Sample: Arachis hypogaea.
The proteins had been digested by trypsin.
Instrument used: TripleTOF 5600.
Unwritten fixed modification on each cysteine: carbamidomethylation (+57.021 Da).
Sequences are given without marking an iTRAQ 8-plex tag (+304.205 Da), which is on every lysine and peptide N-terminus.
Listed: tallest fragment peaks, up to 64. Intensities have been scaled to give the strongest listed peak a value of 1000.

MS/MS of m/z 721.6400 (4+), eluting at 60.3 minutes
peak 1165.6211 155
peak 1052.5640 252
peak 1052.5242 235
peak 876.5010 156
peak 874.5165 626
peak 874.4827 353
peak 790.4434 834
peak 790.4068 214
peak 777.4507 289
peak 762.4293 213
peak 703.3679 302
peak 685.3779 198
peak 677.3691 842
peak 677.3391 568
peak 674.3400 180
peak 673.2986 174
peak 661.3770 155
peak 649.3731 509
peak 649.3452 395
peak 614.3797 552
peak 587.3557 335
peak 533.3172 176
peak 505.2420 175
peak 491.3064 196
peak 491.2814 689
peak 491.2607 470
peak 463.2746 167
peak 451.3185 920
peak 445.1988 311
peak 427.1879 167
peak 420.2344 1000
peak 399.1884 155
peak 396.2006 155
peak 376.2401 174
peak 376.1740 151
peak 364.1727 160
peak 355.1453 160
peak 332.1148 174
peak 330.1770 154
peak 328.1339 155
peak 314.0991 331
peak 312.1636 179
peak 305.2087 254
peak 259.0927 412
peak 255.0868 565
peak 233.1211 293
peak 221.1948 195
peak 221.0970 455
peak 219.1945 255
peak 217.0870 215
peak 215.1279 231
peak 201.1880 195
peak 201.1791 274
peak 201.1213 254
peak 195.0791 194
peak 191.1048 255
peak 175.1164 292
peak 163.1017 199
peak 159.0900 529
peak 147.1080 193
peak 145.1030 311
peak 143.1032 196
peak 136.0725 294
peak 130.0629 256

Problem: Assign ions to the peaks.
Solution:
- b1, 420.2344
- y1, 451.3185
- b3, 677.3691
- b4, 790.4434
- b2, 491.2814
- y2, 614.3797
- imm W, 159.0900
- a3, 649.3731
- y4, 874.4827
- y3, 777.4507
- b6, 1052.5242
- a2, 463.2746
- b7, 1165.6211

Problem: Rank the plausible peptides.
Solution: {"DAWIFDIDDTLLSTVPYYK": 0.99}

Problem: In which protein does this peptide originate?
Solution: Acid phosphatase (Ahy_B09g098232, A0A444XQR4), residues 104 to 122.

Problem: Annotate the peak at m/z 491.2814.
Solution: Assignment for m/z 491.2814: b2, i.e. the first 2 residues (DA), charge 1+.

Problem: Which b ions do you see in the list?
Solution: b1, b2, b3, b4, b6 and b7.

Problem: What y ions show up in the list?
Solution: y1, y2, y3 and y4.